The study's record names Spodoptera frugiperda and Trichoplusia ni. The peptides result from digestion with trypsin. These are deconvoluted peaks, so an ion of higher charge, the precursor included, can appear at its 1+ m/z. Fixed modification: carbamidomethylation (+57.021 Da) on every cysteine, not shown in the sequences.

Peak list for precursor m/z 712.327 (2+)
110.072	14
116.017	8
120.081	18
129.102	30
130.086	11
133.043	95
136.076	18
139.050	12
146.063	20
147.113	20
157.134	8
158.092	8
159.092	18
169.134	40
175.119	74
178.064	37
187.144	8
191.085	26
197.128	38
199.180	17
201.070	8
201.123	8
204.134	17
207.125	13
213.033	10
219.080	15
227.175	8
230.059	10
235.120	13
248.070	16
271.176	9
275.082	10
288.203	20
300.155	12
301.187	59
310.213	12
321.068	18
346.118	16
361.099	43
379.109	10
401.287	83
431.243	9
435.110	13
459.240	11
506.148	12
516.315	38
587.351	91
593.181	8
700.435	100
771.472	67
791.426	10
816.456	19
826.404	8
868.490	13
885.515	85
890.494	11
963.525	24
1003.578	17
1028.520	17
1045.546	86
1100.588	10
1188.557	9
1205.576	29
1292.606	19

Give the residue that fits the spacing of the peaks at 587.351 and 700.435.
The observed gap, 113.084, agrees with the residue mass of leucine or isoleucine (L/I), 113.084.

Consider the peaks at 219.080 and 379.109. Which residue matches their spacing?
A difference of 160.029 is observed; it matches cysteine (C) with carbamidomethylation, residue mass 160.031.

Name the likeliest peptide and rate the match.
MSCCNALADLLR [0.99]

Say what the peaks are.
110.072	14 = ?
116.017	8 = ?
120.081	18 = ?
129.102	30 = ?
130.086	11 = ?
133.043	95 = imm. C(cam)
136.076	18 = ?
139.050	12 = ?
146.063	20 = ?
147.113	20 = ?
157.134	8 = ?
158.092	8 = y1-NH3
159.092	18 = ?
169.134	40 = ?
175.119	74 = y1
178.064	37 = ?
187.144	8 = ?
191.085	26 = a2
197.128	38 = ?
199.180	17 = internal LL-CO
201.070	8 = b2-H2O
201.123	8 = ?
204.134	17 = ?
207.125	13 = ?
213.033	10 = ?
219.080	15 = b2
227.175	8 = internal LL
230.059	10 = internal SC-H2O
235.120	13 = ?
248.070	16 = internal SC
271.176	9 = y2-NH3
275.082	10 = internal CN
288.203	20 = y2
300.155	12 = internal LAD
301.187	59 = ?
310.213	12 = ?
321.068	18 = internal CC
346.118	16 = internal CNA
361.099	43 = b3-H2O
379.109	10 = b3
401.287	83 = y3
431.243	9 = ?
435.110	13 = internal CCN
459.240	11 = ?
506.148	12 = internal CCNA
516.315	38 = y4
587.351	91 = y5
593.181	8 = ?
700.435	100 = y6
771.472	67 = y7
791.426	10 = ?
816.456	19 = ?
826.404	8 = ?
868.490	13 = y8-NH3
885.515	85 = y8
890.494	11 = ?
963.525	24 = ?
1003.578	17 = ?
1028.520	17 = y9-NH3
1045.546	86 = y9
1100.588	10 = ?
1188.557	9 = y10-NH3
1205.576	29 = y10
1292.606	19 = y11

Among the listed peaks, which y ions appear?
y1, y2, y3, y4, y5, y6, y7, y8, y9, y10 and y11.

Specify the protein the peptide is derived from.
Proteasome-associated protein ECM29 homolog isoform X1 (LOC118282409, A0A9R0DLS0, Spodoptera frugiperda), residues 1226 to 1237; number of other genes with the same peptide: 3.

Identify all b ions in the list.
b2 and b3.

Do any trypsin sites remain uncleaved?
Zero missed sites.